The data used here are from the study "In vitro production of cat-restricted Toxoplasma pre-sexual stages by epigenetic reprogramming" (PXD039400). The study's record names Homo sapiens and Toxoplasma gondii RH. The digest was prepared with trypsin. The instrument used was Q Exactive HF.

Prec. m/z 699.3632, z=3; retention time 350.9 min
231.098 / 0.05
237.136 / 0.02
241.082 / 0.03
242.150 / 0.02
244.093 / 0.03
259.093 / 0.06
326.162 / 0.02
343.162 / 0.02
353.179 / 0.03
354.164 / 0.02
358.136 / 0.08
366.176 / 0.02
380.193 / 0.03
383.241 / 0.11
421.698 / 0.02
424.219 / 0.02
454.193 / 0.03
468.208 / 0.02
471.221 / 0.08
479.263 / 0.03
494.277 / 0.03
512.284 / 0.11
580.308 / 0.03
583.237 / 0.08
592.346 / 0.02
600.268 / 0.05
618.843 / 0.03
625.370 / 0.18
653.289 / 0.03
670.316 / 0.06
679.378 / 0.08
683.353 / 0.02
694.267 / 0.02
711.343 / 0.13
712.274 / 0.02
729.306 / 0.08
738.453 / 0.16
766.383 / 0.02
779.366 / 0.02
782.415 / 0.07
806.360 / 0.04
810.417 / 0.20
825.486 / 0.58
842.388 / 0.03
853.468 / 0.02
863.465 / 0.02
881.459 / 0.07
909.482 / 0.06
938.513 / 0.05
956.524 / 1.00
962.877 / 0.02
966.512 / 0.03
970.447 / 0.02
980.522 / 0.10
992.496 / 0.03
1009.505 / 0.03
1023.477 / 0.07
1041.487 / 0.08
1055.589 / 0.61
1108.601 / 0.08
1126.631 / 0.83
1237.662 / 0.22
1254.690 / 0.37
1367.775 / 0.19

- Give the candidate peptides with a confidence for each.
  * EEINDQLQAVMSLLEHVK | 0.99

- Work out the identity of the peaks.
  - 231.10: a2+
- 237.14: internal HV
- 241.08: b2-H2O+
- 242.15: internal QL
- 244.09: internal DQ
- 259.09: b2+
- 343.16: internal IND
- 354.16: b3-H2O+
- 358.14: internal NDQ
- 366.18: internal EHV
- 380.19: internal LEH
- 383.24: y3+
- 468.21: b4-H2O+
- 471.22: internal INDQ
- 479.26: internal LEHV
- 494.28: y4-H2O+
- 512.28: y4+
- 583.24: b5-H2O+
- 618.84: y11-H2O++
- 625.37: y5+
- 712.27: b6-NH3+
- 729.31: b6+
- 738.45: y6+
- 825.49: y7+
- 842.39: b7+
- 938.51: y8-H2O+
- 956.52: y8+
- 970.45: b8+
- 1023.48: b9-H2O+
- 1041.49: b9+
- 1055.59: y9+
- 1126.63: y10+
- 1237.66: y11-NH3+
- 1254.69: y11+
- 1367.78: y12+